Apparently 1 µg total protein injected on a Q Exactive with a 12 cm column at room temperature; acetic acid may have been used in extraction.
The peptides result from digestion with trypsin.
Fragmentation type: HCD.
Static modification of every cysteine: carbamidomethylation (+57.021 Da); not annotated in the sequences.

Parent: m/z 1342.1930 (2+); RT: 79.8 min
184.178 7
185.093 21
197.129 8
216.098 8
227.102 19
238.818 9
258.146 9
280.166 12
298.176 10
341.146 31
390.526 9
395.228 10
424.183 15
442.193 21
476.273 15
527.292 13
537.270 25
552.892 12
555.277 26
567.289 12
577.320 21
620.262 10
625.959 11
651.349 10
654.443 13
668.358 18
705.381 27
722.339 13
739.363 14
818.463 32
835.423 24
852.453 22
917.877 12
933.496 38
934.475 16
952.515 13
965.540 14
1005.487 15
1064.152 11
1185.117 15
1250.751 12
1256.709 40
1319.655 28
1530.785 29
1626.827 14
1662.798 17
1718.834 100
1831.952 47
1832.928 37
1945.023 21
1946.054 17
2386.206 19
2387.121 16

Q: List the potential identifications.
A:
* SPLPENTLIGMCNPLLDIQTTVEK 0.99

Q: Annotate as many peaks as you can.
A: 185.093 b2, 216.098 NT internal, 227.102 PE internal, 258.146 y2-H2O, 280.166 b3-H2O, 298.176 b3, 341.146 PEN internal, 395.228 b4, 442.193 PENT internal, 476.273 y4, 555.277 PENTL internal, 577.320 y5, 668.358 PENTLI internal, 705.381 y6, 722.339 b7-NH3, 739.363 b7, 818.463 y7, 835.423 b8-NH3, 852.453 b8, 933.496 y8, 965.540 b9, 1256.709 y11, 1530.785 y13, 1718.834 y15, 1831.952 y16, 1945.023 y17, 2386.206 y21